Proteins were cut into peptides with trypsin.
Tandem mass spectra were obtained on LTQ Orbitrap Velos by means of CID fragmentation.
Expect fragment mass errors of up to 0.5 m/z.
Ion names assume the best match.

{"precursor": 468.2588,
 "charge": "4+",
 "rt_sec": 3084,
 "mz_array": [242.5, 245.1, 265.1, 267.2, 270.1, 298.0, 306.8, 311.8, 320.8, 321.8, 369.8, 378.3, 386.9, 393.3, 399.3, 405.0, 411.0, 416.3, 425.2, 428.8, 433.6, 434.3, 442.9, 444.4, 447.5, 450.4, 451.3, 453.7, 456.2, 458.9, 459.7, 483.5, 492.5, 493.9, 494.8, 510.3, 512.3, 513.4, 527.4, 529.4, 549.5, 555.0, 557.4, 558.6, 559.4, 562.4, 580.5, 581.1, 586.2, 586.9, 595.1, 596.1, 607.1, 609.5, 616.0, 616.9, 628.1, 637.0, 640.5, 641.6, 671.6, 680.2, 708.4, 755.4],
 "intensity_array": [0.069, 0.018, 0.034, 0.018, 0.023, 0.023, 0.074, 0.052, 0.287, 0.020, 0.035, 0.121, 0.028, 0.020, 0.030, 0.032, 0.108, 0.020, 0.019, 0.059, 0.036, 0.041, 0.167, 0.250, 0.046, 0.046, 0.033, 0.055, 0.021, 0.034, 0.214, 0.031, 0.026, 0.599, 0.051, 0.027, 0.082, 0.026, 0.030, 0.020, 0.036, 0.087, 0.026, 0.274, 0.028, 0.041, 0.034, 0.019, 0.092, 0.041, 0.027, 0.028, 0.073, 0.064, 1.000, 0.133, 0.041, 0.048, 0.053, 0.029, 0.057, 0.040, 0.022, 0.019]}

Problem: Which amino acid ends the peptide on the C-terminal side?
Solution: That is arginine (R).

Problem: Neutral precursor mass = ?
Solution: First m/z − 1.00728, then × 4: 1869.006 Da.

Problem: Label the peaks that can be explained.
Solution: 616.0 is y10^2 | 493.9 is y8^2 | 320.8 is b5^2 | 558.6 is y9^2 | 444.4 is y7^2 | 442.9 is b7^2 | 378.3 is b6^2 | 411.0 is y10^3 | 512.3 is b4 | 640.5 is b5 | 641.6 is b5 M+1 | 513.4 is b4 M+1 | 416.3 is y3

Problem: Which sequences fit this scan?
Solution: IRELQDEVDRLSQIR
P(correct): 0.99